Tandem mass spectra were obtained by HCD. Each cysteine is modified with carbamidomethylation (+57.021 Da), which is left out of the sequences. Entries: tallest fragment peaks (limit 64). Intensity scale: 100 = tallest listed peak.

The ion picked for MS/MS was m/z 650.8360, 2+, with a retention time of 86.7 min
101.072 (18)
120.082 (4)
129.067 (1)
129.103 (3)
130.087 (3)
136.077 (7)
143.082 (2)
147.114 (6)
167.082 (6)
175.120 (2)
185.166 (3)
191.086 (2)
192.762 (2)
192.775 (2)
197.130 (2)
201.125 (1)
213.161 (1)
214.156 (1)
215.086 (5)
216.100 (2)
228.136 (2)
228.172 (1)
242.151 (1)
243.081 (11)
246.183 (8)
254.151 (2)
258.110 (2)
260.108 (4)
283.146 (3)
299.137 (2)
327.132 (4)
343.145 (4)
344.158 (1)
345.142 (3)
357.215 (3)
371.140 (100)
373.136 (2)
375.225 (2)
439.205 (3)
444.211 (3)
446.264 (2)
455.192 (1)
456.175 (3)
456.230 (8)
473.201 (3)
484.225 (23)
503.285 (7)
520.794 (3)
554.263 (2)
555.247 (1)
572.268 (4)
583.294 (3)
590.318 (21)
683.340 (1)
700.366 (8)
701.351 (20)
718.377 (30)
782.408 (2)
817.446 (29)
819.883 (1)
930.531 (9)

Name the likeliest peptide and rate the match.
[-17.0265]-QMQLVQSGAEVK
Confidence in the match: 99%
Could also be: none close

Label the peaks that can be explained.
- 147.11: y1
- 246.18: y2
- 375.23: y3
- 446.26: y4
- 503.29: y5
- 590.32: y6
- 718.38: y7
- 817.45: y8
- 930.53: y9
- 243.08: b2
- 371.14: b3
- 484.23: b4
- 583.29: b5
- 129.10: y1-18
- 130.09: y1-17
- 228.17: y2-18
- 357.22: y3-18
- 700.37: y7-18
- 701.35: y7-17
- 520.79: y10-18^2+
- 215.09: a2
- 343.15: a3
- 456.23: a4
- 129.07: GA internal
- 185.17: LV-28 internal
- 213.16: LV internal
- 214.16: QL-28 internal
- 216.10: QS internal
- 228.14: VQ internal
- 242.15: QL internal
- 258.11: GAE internal
- 260.11: MQ internal
- 344.16: QSGA internal
- 345.14: SGAE internal
- 101.07: immonium Q

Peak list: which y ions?
y1, y2, y3, y4, y5, y6, y7, y8 and y9.

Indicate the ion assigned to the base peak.
At m/z 371.140 the ion is b3, which denotes the first 3 residues (QMQ), charge 1+.